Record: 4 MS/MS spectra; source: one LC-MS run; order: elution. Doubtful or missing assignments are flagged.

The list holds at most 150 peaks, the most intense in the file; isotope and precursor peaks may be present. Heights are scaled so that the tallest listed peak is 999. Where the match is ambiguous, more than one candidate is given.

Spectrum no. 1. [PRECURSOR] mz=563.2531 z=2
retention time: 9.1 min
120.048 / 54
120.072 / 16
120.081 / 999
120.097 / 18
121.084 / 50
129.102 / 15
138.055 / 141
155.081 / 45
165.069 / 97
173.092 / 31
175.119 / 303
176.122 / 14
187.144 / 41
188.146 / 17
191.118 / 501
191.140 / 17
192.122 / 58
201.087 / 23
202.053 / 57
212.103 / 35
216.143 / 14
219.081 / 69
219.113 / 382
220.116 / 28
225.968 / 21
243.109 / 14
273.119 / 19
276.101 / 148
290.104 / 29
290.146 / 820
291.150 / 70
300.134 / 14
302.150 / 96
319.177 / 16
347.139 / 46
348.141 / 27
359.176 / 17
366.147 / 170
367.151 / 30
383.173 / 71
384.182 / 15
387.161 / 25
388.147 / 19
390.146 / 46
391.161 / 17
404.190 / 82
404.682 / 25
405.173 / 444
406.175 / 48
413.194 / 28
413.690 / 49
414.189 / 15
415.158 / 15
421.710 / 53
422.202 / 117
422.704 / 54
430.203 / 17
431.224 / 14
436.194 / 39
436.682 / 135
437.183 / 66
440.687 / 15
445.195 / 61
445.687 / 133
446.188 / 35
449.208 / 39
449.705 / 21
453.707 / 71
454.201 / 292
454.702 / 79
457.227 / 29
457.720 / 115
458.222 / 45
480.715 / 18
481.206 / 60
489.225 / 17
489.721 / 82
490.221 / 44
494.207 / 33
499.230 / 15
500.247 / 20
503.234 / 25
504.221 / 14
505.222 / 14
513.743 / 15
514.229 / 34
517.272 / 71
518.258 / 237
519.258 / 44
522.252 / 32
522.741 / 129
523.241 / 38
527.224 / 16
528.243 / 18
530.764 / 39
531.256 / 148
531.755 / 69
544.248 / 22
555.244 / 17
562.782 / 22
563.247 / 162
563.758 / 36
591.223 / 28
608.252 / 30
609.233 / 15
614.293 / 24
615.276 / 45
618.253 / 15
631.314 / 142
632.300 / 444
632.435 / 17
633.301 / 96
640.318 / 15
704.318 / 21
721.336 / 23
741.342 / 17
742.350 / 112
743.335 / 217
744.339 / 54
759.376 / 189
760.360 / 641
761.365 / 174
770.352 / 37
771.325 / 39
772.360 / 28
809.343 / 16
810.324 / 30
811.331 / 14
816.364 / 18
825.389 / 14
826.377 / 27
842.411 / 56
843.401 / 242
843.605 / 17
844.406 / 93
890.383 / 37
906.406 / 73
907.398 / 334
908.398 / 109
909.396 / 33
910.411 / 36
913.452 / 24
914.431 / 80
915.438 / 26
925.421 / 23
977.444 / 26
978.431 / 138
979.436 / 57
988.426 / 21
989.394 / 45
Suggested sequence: FAM[Oxidation]QNLN[Deamidated]DR - firm, 99%
Chemical formula: C46H72N14O17S; Intensity explained: 74%; Neutral mass: 1124.492 Da
Peaks accounted for: Imm-F 120.081 | Imm-F isotope 121.084 | y1+ 175.119 | y1+ isotope 176.122 | a2+ 191.118 | a2+ isotope 192.122 | internal AM[Oxidation] 219.081 | b2+ 219.113 | b2+ isotope 220.116 | internal QN 243.109 | y2-NH3+ 273.119 | internal M[Oxidation]Q 276.101 | y2+ 290.146 | y2+ isotope 291.150 | b3-CH4SO+ 302.150 | internal AM[Oxidation]Q 347.139 | b3+ 366.147 | b3+ isotope 367.151 | y3-H2O+ 387.161 | y3-NH3+ 388.147 | internal M[Oxidation]QN 390.146 | y3+ 405.173 | y3+ isotope 406.175 | y7-CH4SO++ 422.202 | y7-CH4SO++ isotope 422.704 | y7-H2O++ 445.195 | y7-NH3++ 445.687 | y7-NH3++ isotope 446.188 | y7++ 454.201 | y7++ isotope 454.702 | y8-CH4SO++ 457.720 | y8-CH4SO++ isotope 458.222 | y8-H2O++ 480.715 | y8-NH3++ 481.206 | y8++ 489.721 | y8++ isotope 490.221 | b4+ 494.207 | y4-H2O+ 500.247 | y4+ 518.258 | y4+ isotope 519.258 | precursor-CH4SO++ 531.256 | precursor-CH4SO++ isotope 531.755 | b5-CH4SO+ 544.248 | b5-NH3+ 591.223 | b5+ 608.252 | y5-H2O+ 614.293 | y5-NH3+ 615.276 | y5+ 632.300 | y5+ isotope 633.301 | b6+ 721.336 | y6-H2O+ 742.350 | y6-NH3+ 743.335 | y6-NH3+ isotope 744.339 | y6+ 760.360 | y6+ isotope 761.365 | b7-CH4SO+ 772.360 | y7-CH4SO+ 843.401 | y7-CH4SO+ isotope 844.406 | y7+ 907.398 | y7+ isotope 908.398 | y7+ 2nd isotope 909.396 | y8-CH4SO+ 914.431 | y8-CH4SO+ isotope 915.438 | y8+ 978.431 | y8+ isotope 979.436

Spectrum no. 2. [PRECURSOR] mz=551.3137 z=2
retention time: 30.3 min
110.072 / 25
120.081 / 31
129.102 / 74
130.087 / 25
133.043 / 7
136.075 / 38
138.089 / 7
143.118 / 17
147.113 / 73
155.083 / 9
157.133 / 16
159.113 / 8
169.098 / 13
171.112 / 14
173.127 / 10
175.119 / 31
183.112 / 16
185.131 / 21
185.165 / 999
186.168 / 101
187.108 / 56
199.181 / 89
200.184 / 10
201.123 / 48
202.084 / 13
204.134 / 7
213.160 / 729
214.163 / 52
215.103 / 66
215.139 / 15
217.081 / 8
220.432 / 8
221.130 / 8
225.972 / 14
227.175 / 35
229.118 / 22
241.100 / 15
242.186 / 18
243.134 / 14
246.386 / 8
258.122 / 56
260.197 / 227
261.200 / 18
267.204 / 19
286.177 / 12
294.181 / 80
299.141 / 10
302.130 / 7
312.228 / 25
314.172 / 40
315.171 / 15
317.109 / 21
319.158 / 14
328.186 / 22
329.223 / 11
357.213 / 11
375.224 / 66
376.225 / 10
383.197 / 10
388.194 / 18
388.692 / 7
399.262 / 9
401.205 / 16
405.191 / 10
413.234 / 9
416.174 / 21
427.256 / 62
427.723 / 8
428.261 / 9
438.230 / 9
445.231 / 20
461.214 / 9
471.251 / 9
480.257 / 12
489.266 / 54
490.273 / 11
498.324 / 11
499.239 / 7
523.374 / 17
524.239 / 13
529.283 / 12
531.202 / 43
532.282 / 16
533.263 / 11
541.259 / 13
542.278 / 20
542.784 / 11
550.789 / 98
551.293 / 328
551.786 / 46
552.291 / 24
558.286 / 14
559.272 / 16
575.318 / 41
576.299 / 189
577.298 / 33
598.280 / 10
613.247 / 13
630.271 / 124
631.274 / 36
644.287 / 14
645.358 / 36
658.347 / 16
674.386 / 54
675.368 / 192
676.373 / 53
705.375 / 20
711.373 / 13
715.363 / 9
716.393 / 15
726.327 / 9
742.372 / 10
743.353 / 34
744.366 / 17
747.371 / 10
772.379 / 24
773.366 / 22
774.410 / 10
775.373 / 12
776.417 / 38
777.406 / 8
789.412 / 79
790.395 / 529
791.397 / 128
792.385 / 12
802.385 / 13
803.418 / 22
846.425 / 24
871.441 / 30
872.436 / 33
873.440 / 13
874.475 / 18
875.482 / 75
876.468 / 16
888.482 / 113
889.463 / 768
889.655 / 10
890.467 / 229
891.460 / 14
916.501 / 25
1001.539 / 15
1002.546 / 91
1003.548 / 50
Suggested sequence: VLVDVSNN[Deamidated]LK - good, 95%
Chemical formula: C48H84N12O17; Intensity explained: 68%; Neutral mass: 1100.613 Da
Peaks accounted for: y1-H2O+ 129.102 | y1-NH3+ 130.087 | y1+ 147.113 | internal VS-CO 159.113 | internal VS-H2O 169.098 | a2+ 185.165 | a2+ isotope 186.168 | internal VS 187.108 | internal N[Deamidated]L-CO 201.123 | internal SN 202.084 | b2+ 213.160 | b2+ isotope 214.163 | internal VD 215.103 | internal N[Deamidated]L 229.118 | y2-H2O+ 242.186 | y2+ 260.197 | y2+ isotope 261.200 | b3+ 312.228 | internal VDV 314.172 | internal SNN[Deamidated] 317.109 | internal LVD 328.186 | y3-H2O+ 357.213 | y3+ 375.224 | y3+ isotope 376.225 | a4+ 399.262 | internal VDVS 401.205 | internal DVSN 416.174 | b4+ 427.256 | b4+ isotope 428.261 | y8++ 445.231 | y4+ 489.266 | y4+ isotope 490.273 | y5-H2O+ 558.286 | y5-NH3+ 559.272 | y5+ 576.299 | y5+ isotope 577.298 | y6-NH3+ 658.347 | y6+ 675.368 | y6+ isotope 676.373 | y7-H2O+ 772.379 | y7-NH3+ 773.366 | y7+ 790.395 | y7+ isotope 791.397 | y8-NH3+ 872.436 | y8-NH3+ isotope 873.440 | y8+ 889.463 | y8+ isotope 890.467 | y9+ 1002.546 | y9+ isotope 1003.548

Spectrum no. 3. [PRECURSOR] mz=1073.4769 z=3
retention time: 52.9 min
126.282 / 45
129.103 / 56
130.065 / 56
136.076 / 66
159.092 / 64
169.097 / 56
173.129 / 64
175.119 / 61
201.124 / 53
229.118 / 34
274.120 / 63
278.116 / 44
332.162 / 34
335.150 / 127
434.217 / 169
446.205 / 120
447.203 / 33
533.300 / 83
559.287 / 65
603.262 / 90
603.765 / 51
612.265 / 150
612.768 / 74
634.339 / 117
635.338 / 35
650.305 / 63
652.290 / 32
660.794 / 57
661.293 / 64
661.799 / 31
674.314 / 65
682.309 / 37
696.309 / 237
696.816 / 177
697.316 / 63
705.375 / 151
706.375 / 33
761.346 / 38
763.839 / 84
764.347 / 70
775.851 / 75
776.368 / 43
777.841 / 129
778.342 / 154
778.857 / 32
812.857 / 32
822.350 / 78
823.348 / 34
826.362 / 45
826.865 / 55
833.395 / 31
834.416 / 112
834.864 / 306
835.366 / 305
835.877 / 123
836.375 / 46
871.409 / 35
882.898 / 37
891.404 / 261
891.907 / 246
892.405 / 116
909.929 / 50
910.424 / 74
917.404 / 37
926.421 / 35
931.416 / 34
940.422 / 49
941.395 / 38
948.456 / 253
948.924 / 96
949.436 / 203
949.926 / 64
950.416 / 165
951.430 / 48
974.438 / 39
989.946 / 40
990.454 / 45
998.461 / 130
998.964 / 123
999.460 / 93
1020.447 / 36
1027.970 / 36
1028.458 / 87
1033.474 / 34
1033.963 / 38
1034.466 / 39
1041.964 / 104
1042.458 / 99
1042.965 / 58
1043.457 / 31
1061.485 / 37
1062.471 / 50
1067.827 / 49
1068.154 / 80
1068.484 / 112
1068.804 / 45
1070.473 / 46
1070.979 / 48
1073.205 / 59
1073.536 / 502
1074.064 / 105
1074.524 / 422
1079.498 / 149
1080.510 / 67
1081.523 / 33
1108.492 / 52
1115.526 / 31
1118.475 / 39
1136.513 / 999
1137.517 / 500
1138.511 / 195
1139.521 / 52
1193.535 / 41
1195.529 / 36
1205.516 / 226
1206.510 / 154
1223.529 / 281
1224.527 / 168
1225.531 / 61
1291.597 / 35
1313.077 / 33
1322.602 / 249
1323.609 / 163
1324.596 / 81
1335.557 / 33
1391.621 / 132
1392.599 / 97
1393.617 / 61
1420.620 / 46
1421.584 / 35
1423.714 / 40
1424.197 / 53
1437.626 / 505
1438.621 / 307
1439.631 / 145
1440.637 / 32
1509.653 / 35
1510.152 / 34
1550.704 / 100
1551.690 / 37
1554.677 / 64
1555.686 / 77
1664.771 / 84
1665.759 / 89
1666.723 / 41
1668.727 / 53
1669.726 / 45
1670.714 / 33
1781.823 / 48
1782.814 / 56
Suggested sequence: VEFHHGDQWSPAYNLN[Deamidated]WGMNEATVVC[Carbamidomethyl]R - firm, 99%
Chemical formula: C142H200N40O43S2; Intensity explained: 74%; Neutral mass: 3217.409 Da
Peaks accounted for: Imm-Y 136.076 | Imm-W 159.092 | internal PA 169.097 | y1+ 175.119 | a2+ 201.124 | b2+ 229.118 | internal WS 274.120 | internal YN 278.116 | internal PAY 332.162 | y2+ 335.150 | y3+ 434.217 | internal PAYN 446.205 | internal PAYNL 559.287 | b10-H2O++ 603.262 | b10-H2O++ isotope 603.765 | b10++ 612.265 | b10++ isotope 612.768 | y5+ 634.339 | y5+ isotope 635.338 | b5+ 650.305 | b11-NH3++ 652.290 | b11++ 660.794 | b11++ isotope 661.293 | b11++ 2nd isotope 661.799 | internal PAYNLN[Deamidated] 674.314 | b12++ 696.309 | b12++ isotope 696.816 | b12++ 2nd isotope 697.316 | y6+ 705.375 | y6+ isotope 706.375 | y13++ 775.851 | b13++ 777.841 | b13++ isotope 778.342 | b7+ 822.350 | b7+ isotope 823.348 | b14-NH3++ 826.362 | b14-NH3++ isotope 826.865 | y7+ 834.416 | b14++ 834.864 | b14++ isotope 835.366 | b15-NH3++ 882.898 | b15++ 891.404 | b15++ isotope 891.907 | b15++ 2nd isotope 892.405 | y8-NH3+ 931.416 | b16-NH3++ 940.422 | y8+ 948.456 | b16++ 948.924 | b8+ 950.416 | y17-NH3++ 989.946 | y17-NH3++ isotope 990.454 | y17++ 998.461 | y17++ isotope 998.964 | y17++ 2nd isotope 999.460 | y18-NH3++ 1033.474 | b17++ 1041.964 | b17++ isotope 1042.458 | b17++ 2nd isotope 1042.965 | y9-H2O+ 1061.485 | y9-NH3+ 1062.471 | b18++ 1070.473 | b18++ isotope 1070.979 | y9+ 1079.498 | y9+ isotope 1080.510 | y9+ 2nd isotope 1081.523 | a9+ 1108.492 | b9-H2O+ 1118.475 | b9+ 1136.513 | b9+ isotope 1137.517 | b9+ 2nd isotope 1138.511 | b9+ 3rd isotope 1139.521 | a10+ 1195.529 | b10-H2O+ 1205.516 | b10-H2O+ isotope 1206.510 | b10+ 1223.529 | b10+ isotope 1224.527 | b10+ 2nd isotope 1225.531 | y11+ 1322.602 | y11+ isotope 1323.609 | b12+ 1391.621 | y12-NH3+ 1420.620 | y12+ 1437.626 | y12+ isotope 1438.621 | y12+ 2nd isotope 1439.631 | y12+ 3rd isotope 1440.637 | y13+ 1550.704 | b13+ 1554.677 | b13+ isotope 1555.686 | y14+ 1664.771 | b14+ 1668.727 | b14+ isotope 1669.726 | b15+ 1781.823 | b15+ isotope 1782.814

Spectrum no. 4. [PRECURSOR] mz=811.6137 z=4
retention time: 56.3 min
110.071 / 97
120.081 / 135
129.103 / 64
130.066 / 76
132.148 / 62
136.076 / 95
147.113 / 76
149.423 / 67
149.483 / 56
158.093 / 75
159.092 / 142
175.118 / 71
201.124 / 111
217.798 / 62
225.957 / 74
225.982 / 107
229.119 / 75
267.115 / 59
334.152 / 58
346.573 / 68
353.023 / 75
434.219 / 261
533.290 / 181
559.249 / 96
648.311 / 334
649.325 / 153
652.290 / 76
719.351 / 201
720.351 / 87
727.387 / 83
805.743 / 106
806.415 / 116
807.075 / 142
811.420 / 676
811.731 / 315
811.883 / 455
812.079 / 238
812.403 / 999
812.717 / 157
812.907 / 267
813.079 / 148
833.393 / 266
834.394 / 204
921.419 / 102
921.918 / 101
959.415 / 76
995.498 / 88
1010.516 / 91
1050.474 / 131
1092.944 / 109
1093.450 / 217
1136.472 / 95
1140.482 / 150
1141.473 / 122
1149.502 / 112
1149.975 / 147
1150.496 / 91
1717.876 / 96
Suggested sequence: VEVYHEDSWGTVC[Carbamidomethyl]D[Dehydrated]DHWSIINADVVC[Carbamidomethyl]R - speculative, 10%; VEVYHEDSWGTVC[Carbamidomethyl]DD[Dehydrated]HWSIINADVVC[Carbamidomethyl]R - speculative, 10%; VEVYHEDSWGTVC[Carbamidomethyl]DDHWS[Dehydrated]IINADVVC[Carbamidomethyl]R - speculative, 10%
Localization is not certain.
Neutral mass: 3242.426 Da
Peaks accounted for (first sequence): Imm-H 110.071 | Imm-Y 136.076 | y1-NH3+ 158.093 | Imm-W 159.092 | y1+ 175.118 | a2+ 201.124 | b2+ 229.119 | y3+ 434.219 | y4+ 533.290 | y5+ 648.311 | b11++ 652.290 | y6+ 719.351 | y6+ isotope 720.351 | y7+ 833.393 | y7+ isotope 834.394 | y15++ 921.419 | y15++ isotope 921.918 | b8+ 959.415 | b18++ 1092.944 | b18++ isotope 1093.450 | b19-H2O++ 1140.482 | b19++ 1149.502

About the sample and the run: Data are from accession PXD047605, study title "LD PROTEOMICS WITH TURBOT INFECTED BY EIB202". Organism: Scophthalmus maximus. Recorded for this sample: material: liver lipid droplets; time: 48 hours post-injection; treatment: PBS injection (control). Cleavage enzyme: trypsin. Acquisition: HCD on Q Exactive HF.